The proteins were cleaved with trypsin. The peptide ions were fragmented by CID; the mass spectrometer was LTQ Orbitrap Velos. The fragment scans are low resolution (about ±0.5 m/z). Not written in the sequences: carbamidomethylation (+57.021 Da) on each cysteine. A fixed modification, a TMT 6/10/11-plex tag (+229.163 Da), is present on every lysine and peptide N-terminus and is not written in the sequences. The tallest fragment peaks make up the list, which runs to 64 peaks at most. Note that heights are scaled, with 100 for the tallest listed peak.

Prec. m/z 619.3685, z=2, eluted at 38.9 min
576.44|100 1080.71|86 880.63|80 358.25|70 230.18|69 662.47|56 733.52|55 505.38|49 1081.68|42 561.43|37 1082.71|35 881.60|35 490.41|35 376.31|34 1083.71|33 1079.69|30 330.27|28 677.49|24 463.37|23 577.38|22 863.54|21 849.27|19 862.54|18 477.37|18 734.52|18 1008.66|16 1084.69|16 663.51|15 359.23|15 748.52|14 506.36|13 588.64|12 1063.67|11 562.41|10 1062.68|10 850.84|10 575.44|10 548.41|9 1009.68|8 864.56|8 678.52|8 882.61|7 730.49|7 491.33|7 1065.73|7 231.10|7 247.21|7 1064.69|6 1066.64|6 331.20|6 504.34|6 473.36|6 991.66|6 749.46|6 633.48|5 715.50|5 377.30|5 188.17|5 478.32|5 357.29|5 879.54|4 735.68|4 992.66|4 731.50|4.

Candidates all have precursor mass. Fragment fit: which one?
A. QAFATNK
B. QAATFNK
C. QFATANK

Option: C; peptide: QFATANK.

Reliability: high, 99%
Peak assignments: {"330.27": "a1", "358.25": "b1", "359.23": "b1 13C", "376.31": "y1", "377.30": "y1 13C", "473.36": "y2-NH3", "477.37": "a2", "490.41": "y2", "491.33": "y2 13C", "505.38": "b2", "506.36": "b2 13C", "548.41": "a3", "561.43": "y3", "562.41": "y3 13C", "576.44": "b3", "577.38": "b3 13C", "662.47": "y4", "663.51": "y4 13C", "677.49": "b4", "678.52": "b4 13C", "715.50": "y5-H2O", "730.49": "b5-H2O", "733.52": "y5", "734.52": "y5 13C", "748.52": "b5", "749.46": "b5 13C", "862.54": "b6", "863.54": "y6-NH3", "864.56": "y6-NH3 13C", "880.63": "y6", "881.60": "y6 13C"}